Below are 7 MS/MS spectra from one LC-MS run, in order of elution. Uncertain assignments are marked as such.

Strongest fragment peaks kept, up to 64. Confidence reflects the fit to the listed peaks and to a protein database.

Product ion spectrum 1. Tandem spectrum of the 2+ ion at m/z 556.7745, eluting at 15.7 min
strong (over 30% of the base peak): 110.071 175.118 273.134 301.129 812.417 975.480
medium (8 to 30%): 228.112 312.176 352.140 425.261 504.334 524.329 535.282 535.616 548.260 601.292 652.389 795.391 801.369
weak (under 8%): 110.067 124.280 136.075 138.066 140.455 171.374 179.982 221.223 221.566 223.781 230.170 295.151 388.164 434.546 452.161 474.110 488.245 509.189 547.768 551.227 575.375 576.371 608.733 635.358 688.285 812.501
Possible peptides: unknown

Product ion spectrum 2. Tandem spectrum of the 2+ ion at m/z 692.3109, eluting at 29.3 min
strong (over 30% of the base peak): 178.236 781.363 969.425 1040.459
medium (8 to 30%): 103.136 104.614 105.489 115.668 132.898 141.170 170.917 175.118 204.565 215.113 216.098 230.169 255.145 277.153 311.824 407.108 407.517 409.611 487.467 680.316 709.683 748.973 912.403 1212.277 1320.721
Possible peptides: unidentified

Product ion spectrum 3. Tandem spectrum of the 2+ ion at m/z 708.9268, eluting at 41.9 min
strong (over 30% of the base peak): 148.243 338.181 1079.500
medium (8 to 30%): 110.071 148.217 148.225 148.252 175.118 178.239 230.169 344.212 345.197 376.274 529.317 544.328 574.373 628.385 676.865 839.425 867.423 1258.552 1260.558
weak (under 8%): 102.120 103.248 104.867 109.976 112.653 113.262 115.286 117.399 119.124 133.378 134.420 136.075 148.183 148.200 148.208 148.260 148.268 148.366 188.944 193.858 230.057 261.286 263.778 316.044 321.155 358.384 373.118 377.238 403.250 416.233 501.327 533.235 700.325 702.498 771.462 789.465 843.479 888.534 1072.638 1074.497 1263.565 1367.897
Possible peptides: no reliable match

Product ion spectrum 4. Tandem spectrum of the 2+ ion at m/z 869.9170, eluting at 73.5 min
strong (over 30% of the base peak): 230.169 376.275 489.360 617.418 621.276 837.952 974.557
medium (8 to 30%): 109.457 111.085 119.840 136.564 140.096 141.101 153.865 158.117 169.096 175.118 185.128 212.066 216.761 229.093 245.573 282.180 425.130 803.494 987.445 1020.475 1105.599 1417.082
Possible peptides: unknown

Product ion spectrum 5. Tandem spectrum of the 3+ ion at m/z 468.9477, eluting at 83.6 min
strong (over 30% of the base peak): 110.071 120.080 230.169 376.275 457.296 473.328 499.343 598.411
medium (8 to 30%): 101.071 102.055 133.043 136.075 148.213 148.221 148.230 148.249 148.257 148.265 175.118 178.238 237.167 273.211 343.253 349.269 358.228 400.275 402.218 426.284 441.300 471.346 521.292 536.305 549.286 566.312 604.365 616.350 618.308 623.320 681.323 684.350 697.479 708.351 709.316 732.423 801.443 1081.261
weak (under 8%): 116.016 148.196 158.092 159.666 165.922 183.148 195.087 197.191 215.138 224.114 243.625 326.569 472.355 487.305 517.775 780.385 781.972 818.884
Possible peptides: none found

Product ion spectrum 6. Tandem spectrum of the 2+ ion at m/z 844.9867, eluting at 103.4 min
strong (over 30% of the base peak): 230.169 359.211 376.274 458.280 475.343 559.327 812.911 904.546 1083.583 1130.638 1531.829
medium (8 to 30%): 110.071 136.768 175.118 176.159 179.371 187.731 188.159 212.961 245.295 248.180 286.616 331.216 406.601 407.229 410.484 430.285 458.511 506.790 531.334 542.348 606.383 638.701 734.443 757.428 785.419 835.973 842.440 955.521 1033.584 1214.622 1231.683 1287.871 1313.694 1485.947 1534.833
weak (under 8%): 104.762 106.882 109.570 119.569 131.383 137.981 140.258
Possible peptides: none found

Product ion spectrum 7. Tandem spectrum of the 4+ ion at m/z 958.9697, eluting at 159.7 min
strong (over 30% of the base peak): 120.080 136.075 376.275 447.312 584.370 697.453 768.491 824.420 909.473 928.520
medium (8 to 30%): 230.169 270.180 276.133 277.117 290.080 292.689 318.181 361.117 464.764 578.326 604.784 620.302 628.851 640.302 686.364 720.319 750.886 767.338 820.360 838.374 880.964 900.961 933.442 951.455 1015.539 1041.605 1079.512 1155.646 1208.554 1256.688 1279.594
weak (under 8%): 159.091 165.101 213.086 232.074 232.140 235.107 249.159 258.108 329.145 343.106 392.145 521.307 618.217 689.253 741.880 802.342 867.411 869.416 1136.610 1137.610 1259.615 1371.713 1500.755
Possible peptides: no reliable match

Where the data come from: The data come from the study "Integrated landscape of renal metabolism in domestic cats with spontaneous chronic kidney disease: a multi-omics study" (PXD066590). Origin (species): Felis catus. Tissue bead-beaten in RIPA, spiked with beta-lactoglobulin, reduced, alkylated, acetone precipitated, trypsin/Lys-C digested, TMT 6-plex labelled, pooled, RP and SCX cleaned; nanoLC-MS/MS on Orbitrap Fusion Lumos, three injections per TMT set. Sample conditions: material: kidney cortex. The proteins were cleaved with trypsin. For these measurements the instrument was Orbitrap Fusion Lumos.